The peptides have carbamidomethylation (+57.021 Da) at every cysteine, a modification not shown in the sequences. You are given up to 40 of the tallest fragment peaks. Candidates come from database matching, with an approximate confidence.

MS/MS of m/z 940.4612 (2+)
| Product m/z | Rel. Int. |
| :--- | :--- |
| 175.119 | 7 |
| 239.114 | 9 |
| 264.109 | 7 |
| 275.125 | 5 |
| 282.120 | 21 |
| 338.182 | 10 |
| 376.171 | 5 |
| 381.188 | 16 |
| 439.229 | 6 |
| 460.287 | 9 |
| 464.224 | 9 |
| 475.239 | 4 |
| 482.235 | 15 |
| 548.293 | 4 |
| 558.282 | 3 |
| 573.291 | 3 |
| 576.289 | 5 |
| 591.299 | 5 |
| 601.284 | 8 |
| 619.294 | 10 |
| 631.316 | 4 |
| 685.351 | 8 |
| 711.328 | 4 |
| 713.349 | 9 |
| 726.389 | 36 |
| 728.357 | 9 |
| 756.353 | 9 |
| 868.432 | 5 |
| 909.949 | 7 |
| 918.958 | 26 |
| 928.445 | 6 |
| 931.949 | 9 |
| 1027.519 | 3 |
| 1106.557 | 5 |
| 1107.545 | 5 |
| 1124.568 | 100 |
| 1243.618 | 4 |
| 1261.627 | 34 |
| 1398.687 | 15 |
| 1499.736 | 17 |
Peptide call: (+43.01)-THVTHHPVSDHEATLR (very high)
Modifications: carbamylation on the N-terminus | Chemical formula: C79H122N28O26 | Precursor mass error: -0.4 ppm | Matched intensity: 84% | Cleavages seen: 11 of 15 | Neutral mass: 1878.908 Da
Interpreted peaks: y1 +R (175.119) | y4 +ATL (460.287) | y6 +HE (726.389) | y8 +SD (928.445) | y9 +V (1027.519) | y10 +P (1124.568) | y11 +H (1261.627) | y11++ (631.316) | y12 +H (1398.687) | y13 +T (1499.736) | y15++ +HV (868.432) | b2 +(+43.01)-TH (282.120) | b3 +V (381.188) | b4 +T (482.235) | b5 +H (619.294) | b6 +H (756.353) | y10-H2O (1106.557) | y10-NH3 (1107.545) | y11-H2O (1243.618) | b2-H2O (264.109) | b4-H2O (464.224) | b5-H2O (601.284) | a5 (591.299) | a6 (728.357) | prec-NH3++ (931.949) | int. TH (239.114) | int. HH (275.125) | int. HVT (338.182) | int. THH (376.171) | int. HVTH (475.239)

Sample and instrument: The sample derives from Homo sapiens. Sample conditions: clinical group: histologically normal; time: adult; material: natural killer cells; extract: basic reversed-phase peptide fractionation; method: basic reversed-phase fractionation, LTQ Orbitrap Elite; fraction: 17. For these spectra the fragmentation method was HCD.